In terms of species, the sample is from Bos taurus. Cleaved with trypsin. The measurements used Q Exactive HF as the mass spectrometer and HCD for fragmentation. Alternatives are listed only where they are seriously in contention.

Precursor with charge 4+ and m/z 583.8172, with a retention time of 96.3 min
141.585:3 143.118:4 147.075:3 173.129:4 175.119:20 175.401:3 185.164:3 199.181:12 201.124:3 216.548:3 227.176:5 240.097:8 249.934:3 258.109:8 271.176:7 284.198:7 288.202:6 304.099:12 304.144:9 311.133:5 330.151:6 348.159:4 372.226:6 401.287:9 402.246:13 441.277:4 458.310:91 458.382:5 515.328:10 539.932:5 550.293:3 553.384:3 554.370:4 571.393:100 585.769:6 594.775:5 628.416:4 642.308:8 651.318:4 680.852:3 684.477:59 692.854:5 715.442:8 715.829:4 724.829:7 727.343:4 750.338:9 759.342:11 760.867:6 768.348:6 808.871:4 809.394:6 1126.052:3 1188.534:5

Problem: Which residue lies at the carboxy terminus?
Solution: Arginine, written R.

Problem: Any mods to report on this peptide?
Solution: Yes, the peptide is modified: oxidation on M12.

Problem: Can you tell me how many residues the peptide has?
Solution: Length: 20 residues.

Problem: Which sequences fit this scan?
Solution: EQAQQTHHEVLM(ox)SLILGLLR
How sure: near certain

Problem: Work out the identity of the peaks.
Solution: 571.393 y5 | 458.310 y4 | 684.477 y6 | 175.119 y1 | 199.181 internal LI-CO | 759.342 b13-H2O++ | 401.287 y3 | 642.308 b11-H2O++ | 240.097 b2-H2O | 258.109 b2 | 271.176 y2-NH3 | 284.198 internal ILG | 724.829 b12++ | 330.151 internal LM(ox)S-H2O | 585.769 b10-H2O++ | 288.202 y2 | 768.348 b13++ | 594.775 b10++ | 1188.534 b10 | 311.133 b3-H2O | 227.176 internal LI | 173.129 internal SL-CO | 715.829 b12-H2O++ | 651.318 b11++ | 554.370 y5-NH3 | 348.159 internal LM(ox)S | 441.277 y4-NH3 | 201.124 internal SL